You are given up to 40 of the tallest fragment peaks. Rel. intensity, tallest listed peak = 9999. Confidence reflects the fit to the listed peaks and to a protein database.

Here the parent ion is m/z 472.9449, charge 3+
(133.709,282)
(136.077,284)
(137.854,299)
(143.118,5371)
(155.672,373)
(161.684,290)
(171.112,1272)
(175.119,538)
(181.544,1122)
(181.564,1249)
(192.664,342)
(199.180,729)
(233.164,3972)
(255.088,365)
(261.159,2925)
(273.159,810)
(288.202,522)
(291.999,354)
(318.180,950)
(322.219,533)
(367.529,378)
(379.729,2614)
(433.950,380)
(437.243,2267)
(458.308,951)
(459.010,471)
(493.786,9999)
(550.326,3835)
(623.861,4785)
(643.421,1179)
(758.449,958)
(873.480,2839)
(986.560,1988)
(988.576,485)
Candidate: GLFIIDDK[Carbamidomethyl]GILR (75%) or something else (25%)
Annotated peaks: 143.118 = a2; 171.112 = b2; 175.119 = y1; 233.164 = int LF-CO; 261.159 = int LF; 288.202 = y2; 318.180 = b3; 322.219 = y5(2+); 379.729 = y6(2+); 437.243 = y7(2+); 458.308 = y4; 493.786 = y8(2+); 550.326 = y9(2+); 623.861 = y10(2+); 643.421 = y5; 758.449 = y6; 873.480 = y7; 986.560 = y8

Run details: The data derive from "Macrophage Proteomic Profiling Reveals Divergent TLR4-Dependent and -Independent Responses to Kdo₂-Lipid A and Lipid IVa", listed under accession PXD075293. Sample organism: Mus musculus. The sample: strain: immortalized bone-marrow-derived macrophages (iBMDM); material: cells; genotype: AOAH knockout; treatment: Pam3CSK4 priming then transfected Kdo2-lipid A (double stimulation); time: 6 h priming then 24 h transfection. Proteolysis: trypsin. The peptide ions were fragmented by HCD; the mass spectrometer was LTQ Orbitrap Elite.